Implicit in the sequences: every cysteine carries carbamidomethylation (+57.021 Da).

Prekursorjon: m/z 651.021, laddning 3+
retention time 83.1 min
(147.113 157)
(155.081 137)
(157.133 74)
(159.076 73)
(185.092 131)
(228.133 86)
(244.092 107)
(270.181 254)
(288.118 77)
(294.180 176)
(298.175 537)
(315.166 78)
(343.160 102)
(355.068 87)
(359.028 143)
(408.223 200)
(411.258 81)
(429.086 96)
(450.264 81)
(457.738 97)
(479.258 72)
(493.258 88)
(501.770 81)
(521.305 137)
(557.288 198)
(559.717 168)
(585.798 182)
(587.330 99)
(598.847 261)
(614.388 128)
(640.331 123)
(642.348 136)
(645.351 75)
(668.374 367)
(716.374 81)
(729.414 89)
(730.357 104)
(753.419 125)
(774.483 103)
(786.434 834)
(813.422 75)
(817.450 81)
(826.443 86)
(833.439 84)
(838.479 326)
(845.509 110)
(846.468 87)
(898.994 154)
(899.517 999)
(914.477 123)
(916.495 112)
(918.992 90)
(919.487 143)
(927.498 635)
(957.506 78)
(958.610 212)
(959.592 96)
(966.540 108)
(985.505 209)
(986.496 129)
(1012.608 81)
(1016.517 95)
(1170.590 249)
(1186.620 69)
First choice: PGYLRPETAQGIFLNFK (secure)
Mods: none; Calculated monoisotopic mass: 1950.0363 Da; Intensity explained: 40%; Cleavages seen: 14 of 16; From protein: Glycine--tRNA ligase (GARS1, P41250); Residues: 293-309; Measured neutral mass: 1950.041 Da; Residues whose order the peaks leave open: L4-R5, P6-E7
Marked peaks: 147.113 y1; 294.180 y2; 408.223 y3; 521.305 y4; 668.374 y5; 838.479 y7; 966.540 y8; 817.450 y14++; 898.994 y15++; 927.498 y16++; 155.081 b2; 587.330 b5; 813.422 b7; 914.477 b8; 457.738 b8++; 985.505 b9; 493.258 b9++; 557.288 b10++; 1170.590 b11; 585.798 b11++; 642.348 b12++; 918.992 y16-NH3++; 645.351 p-NH3+++; 919.487 y16-NH3++ 13C

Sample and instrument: The biological material was derived from Homo sapiens. Fragmentation mode: HCD.